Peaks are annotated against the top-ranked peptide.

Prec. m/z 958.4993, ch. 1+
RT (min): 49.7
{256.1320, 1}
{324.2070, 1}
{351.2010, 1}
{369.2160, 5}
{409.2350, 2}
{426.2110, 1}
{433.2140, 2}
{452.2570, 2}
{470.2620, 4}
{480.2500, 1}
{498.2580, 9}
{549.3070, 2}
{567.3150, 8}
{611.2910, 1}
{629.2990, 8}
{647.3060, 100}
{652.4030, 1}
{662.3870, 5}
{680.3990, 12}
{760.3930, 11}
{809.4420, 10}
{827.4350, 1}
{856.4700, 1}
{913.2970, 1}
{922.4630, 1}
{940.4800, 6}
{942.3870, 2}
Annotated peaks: 647.3060 (y6), 680.3990 (b7), 760.3930 (y7), 809.4420 (b8), 498.2580 (internal PGTIE), 629.2990 (y6-H2O), 567.3150 (b6), 940.4800 (prec-H2O), 662.3870 (b7-H2O), 369.2160 (internal IPGT), 549.3070 (b6-H2O), 256.1320 (internal PGT), 652.4030 (a7)
Matches:
1) TPIPGTIEM | 99%
Formula: C42H71N9O14S
Precursor error: +8.2 ppm
Share of listed intensity explained: 89%
Bonds covered: 5 of 8
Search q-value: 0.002
Protein: Desmoglein-2 (DSG2, Q14126)
Protein's organism: Homo sapiens
Order taken from the database: T1-P2, P4-T6

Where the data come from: Taxon: Homo sapiens. The sample: material: pancreatic islets; clinical group: non-diabetic donor; treatment: none (untreated); extract: HLA class I-bound peptides (W6/32 immunoprecipitation). A protease was not used on the sample before the peptides were measured. Tandem mass spectra were obtained on timsTOF SCP.